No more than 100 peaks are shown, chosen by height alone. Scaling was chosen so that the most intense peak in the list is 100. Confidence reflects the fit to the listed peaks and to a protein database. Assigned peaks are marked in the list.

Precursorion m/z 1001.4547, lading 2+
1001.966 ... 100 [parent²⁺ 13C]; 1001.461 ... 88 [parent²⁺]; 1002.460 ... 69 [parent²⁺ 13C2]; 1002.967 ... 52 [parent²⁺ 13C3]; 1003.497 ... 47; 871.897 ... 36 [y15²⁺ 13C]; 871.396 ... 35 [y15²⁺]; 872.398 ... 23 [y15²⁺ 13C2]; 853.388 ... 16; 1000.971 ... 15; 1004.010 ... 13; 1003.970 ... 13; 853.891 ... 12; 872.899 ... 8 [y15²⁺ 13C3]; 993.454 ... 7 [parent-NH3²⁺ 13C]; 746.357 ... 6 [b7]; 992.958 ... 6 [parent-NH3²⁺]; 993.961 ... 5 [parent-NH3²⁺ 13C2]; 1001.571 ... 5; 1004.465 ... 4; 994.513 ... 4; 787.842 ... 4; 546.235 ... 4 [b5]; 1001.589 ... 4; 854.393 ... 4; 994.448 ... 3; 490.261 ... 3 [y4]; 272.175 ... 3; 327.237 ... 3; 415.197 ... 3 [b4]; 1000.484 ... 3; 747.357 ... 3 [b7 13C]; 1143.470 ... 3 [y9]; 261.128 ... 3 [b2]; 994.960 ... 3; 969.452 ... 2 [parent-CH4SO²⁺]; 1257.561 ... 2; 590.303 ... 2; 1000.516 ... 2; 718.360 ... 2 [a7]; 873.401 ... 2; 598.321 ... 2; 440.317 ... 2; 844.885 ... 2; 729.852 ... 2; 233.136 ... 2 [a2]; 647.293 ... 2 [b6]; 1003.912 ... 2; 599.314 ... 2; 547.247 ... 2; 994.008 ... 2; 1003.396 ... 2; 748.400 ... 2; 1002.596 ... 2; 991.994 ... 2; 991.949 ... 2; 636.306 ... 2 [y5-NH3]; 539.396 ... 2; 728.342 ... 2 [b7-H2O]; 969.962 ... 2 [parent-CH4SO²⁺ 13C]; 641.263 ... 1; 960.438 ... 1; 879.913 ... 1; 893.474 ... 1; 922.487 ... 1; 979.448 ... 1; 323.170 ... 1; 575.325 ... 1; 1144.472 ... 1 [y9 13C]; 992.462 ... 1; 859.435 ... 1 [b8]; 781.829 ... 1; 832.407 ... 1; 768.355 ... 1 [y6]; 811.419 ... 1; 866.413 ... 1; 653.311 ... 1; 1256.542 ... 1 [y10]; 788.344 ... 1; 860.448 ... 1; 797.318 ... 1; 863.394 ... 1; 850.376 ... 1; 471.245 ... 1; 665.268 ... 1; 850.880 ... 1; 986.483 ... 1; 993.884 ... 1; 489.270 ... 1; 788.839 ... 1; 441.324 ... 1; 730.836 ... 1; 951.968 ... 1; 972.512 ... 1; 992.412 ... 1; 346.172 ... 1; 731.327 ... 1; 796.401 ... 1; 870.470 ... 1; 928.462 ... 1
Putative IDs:
- M(ox)LPGMTVINTC(cam)DYNQTK, secure, 99%
Molecular formula: C83H136N22O29S3
Error: -2.9 ppm

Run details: Material from Flavobacterium sp. F52 was analysed. Protease: trypsin. Spectrometer: Orbitrap Fusion.